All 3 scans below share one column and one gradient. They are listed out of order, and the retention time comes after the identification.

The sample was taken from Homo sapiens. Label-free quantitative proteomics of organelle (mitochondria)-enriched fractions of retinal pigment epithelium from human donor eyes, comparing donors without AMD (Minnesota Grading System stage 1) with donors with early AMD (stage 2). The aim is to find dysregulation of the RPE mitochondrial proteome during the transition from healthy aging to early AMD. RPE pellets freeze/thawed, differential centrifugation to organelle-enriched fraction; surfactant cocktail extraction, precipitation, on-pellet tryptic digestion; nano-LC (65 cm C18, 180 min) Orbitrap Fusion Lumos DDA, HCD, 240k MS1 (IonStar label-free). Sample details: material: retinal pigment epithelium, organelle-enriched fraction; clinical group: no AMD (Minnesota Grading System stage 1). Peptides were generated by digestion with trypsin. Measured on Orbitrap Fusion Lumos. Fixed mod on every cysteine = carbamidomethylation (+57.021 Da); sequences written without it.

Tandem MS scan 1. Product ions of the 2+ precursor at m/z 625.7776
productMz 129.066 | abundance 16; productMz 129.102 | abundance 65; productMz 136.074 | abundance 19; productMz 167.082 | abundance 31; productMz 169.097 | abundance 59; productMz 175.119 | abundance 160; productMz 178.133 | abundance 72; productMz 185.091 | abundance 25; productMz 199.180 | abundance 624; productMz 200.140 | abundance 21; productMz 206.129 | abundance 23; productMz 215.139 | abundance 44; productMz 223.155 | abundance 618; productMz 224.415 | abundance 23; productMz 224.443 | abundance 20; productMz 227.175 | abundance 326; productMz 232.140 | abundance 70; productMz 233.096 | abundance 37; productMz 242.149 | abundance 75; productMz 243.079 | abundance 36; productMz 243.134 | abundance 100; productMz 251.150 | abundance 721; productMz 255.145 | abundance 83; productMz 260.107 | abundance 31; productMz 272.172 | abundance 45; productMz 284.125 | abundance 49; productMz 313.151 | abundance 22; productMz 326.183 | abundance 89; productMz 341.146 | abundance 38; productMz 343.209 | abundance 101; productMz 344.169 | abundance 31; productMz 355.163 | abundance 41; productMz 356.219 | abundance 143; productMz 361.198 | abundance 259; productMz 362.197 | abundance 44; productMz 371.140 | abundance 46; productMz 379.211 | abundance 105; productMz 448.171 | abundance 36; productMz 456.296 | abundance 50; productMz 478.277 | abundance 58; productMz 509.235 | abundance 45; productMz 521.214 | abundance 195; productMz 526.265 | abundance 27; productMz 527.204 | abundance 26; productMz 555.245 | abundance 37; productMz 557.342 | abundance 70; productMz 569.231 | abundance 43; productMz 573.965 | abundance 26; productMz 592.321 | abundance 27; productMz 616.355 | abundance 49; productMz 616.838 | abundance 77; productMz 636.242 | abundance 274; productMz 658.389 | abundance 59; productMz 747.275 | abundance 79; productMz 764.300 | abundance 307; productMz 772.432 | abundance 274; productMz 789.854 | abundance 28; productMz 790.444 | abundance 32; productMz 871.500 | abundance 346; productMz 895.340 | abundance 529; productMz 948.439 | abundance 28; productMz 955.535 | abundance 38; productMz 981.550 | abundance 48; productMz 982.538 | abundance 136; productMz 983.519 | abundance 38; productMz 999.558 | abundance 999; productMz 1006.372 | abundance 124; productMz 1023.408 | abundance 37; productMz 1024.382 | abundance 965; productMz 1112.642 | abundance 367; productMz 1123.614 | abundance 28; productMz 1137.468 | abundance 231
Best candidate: ILEMQN(deam)CEGR, confident
Ions assigned:
  1024.38 y8
  199.18 a2
  895.34 y7
  227.18 b2
  764.30 y6
  636.24 y5
  1137.47 y9
  521.21 y4
  175.12 y1
  356.22 b3
  1006.37 y8-H2O
  243.13 LE internal
  747.28 y6-NH3
  232.14 y2
  215.14 LE-CO internal
  569.23 y9 2+
  448.17 y7 2+
  260.11 MQ internal
RT: 35.9 min

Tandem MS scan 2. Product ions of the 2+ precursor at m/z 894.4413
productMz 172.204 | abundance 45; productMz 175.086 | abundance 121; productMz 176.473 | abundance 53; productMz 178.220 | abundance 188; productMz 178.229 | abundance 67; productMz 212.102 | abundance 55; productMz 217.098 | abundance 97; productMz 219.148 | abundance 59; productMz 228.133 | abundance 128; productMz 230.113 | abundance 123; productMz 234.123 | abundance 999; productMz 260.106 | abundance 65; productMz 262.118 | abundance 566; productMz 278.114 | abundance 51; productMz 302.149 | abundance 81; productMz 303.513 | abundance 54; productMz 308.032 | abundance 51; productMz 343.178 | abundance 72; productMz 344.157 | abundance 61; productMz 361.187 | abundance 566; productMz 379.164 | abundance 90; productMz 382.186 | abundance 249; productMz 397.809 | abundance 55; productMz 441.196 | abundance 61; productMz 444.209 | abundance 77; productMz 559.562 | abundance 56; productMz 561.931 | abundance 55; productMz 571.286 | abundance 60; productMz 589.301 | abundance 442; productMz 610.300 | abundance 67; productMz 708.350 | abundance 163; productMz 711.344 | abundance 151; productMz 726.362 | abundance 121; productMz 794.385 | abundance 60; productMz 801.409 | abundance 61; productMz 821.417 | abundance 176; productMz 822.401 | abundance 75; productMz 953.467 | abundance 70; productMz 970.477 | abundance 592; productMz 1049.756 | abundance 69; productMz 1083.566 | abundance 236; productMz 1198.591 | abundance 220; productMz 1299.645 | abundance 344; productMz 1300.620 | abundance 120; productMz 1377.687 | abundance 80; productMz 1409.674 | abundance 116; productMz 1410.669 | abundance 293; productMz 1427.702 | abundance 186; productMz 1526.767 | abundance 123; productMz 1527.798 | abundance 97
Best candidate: NFVQTDLPFHPLTQM, confident
Ions assigned:
  234.12 a2
  970.48 y8
  361.19 b3
  262.12 b2
  589.30 y5
  1299.65 y11
  1410.67 y12-NH3
  382.19 PFH internal
  1083.57 y9
  1198.59 y10
  1427.70 y12
  708.35 y6-H2O
  228.13 VQ internal
  1526.77 y13
  230.11 QT internal
  726.36 y6
  379.16 y3
  444.21 VQTD internal
  343.18 b3-H2O
  260.11 y2-H2O
  344.16 b3-NH3
  571.29 y5-H2O
  212.10 QT-H2O internal
  278.11 y2
RT: 128.1 min

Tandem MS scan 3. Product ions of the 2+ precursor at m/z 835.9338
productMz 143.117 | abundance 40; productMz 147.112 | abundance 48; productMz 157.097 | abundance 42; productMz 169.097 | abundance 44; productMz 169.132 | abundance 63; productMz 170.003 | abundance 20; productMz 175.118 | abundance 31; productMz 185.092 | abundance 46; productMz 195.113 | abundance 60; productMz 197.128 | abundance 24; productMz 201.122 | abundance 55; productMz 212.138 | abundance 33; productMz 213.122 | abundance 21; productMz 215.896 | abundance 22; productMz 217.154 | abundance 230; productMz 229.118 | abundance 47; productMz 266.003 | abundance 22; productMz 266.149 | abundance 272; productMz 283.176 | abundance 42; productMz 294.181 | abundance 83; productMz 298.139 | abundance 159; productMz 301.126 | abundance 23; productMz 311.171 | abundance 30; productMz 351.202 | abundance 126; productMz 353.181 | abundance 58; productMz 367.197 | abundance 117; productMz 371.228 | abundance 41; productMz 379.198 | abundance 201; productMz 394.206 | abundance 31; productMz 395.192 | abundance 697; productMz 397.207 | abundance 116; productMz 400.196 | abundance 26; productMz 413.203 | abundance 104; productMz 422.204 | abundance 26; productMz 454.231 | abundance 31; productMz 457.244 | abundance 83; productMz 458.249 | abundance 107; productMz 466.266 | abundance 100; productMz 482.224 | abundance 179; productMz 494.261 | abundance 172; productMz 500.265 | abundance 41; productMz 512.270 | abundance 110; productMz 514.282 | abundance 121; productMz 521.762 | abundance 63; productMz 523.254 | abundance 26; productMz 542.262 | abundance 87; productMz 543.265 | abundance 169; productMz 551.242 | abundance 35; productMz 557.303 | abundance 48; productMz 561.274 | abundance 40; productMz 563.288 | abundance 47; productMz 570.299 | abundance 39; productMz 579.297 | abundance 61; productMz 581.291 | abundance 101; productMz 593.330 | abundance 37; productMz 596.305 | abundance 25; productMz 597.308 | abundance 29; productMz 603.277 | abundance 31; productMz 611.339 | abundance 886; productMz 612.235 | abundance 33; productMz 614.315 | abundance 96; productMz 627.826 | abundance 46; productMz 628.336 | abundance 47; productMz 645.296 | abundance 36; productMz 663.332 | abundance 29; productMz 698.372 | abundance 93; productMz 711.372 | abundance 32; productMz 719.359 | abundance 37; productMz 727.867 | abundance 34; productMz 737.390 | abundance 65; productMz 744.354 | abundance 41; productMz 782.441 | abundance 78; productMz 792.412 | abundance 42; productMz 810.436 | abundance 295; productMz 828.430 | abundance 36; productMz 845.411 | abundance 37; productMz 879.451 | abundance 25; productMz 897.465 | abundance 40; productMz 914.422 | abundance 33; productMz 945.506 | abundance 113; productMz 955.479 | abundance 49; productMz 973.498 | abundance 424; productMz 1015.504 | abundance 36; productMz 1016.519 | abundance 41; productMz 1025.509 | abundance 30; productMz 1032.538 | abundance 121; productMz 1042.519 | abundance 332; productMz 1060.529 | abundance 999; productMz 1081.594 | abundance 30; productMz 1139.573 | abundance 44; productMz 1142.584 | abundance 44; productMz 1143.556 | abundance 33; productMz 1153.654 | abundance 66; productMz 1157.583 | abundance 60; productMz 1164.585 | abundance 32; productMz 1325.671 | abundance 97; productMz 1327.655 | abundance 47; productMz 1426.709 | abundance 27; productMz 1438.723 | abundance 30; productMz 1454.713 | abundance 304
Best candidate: KLEEGGPVYSPPAEVV, confident
Ions assigned:
  1060.53 b10
  611.34 y6
  395.19 PPAE internal
  973.50 b9
  1042.52 b10-H2O
  1454.71 b14
  810.44 b8
  266.15 PPA internal
  217.15 y2
  494.26 PPAEV internal
  298.14 PAE internal
  1032.54 a10
  514.28 y5
  397.21 b8-NH3 2+
  945.51 a9
  1325.67 b13
  614.32 b6
  698.37 y7
  782.44 a8
  169.13 PV-CO internal
  521.76 b10-H2O 2+
  579.30 b11 2+
  195.11 PP internal
  1157.58 b11
  353.18 SPPA internal
  201.12 EV-CO internal
  955.48 b9-H2O
  229.12 EV internal
  627.83 b12 2+
  185.09 SP internal
  1139.57 b11-H2O
  169.10 PA internal
  792.41 b8-H2O
  157.10 SP-CO internal
  371.23 b3
  500.27 b4
  570.30 b11-H2O 2+
  593.33 y6-H2O
  719.36 b14-NH3 2+
  727.87 b14 2+
  711.37 b7
  311.17 GGPV internal
  663.33 b13 2+
  596.31 b6-H2O
  197.13 PV internal
RT: 73.5 min